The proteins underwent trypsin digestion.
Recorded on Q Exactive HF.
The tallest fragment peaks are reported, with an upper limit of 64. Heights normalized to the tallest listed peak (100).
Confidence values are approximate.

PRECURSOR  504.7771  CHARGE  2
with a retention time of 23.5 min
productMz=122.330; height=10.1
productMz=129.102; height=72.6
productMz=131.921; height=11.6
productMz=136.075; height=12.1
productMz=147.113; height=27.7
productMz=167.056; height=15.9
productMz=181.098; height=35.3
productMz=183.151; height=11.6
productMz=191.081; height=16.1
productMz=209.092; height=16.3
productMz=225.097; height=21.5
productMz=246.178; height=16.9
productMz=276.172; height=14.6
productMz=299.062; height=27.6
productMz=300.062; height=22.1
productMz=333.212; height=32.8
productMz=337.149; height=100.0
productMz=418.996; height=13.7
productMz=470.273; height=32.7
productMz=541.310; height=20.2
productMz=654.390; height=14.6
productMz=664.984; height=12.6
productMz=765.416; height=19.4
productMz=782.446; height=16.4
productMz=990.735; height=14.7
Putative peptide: EPQLAHSVK [99%]
Molecular formula: C44H73N13O14; Calculated monoisotopic mass: 1007.5400 Da; Mass error: -0.3 ppm; Share of listed intensity explained: 64%; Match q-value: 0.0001; Order taken from the database: E1-P2
Peaks accounted for:
productMz=122.330; height=10.1; annotation=none
productMz=129.102; height=72.6; annotation=y1-H2O
productMz=131.921; height=11.6; annotation=none
productMz=136.075; height=12.1; annotation=none
productMz=147.113; height=27.7; annotation=y1
productMz=167.056; height=15.9; annotation=none
productMz=181.098; height=35.3; annotation=none
productMz=183.151; height=11.6; annotation=none
productMz=191.081; height=16.1; annotation=none
productMz=209.092; height=16.3; annotation=b2-H2O
productMz=225.097; height=21.5; annotation=int(HS)
productMz=246.178; height=16.9; annotation=y2
productMz=276.172; height=14.6; annotation=none
productMz=299.062; height=27.6; annotation=none
productMz=300.062; height=22.1; annotation=none
productMz=333.212; height=32.8; annotation=y3
productMz=337.149; height=100.0; annotation=b3-H2O
productMz=418.996; height=13.7; annotation=none
productMz=470.273; height=32.7; annotation=y4
productMz=541.310; height=20.2; annotation=y5
productMz=654.390; height=14.6; annotation=y6
productMz=664.984; height=12.6; annotation=none
productMz=765.416; height=19.4; annotation=y7-NH3
productMz=782.446; height=16.4; annotation=y7
productMz=990.735; height=14.7; annotation=none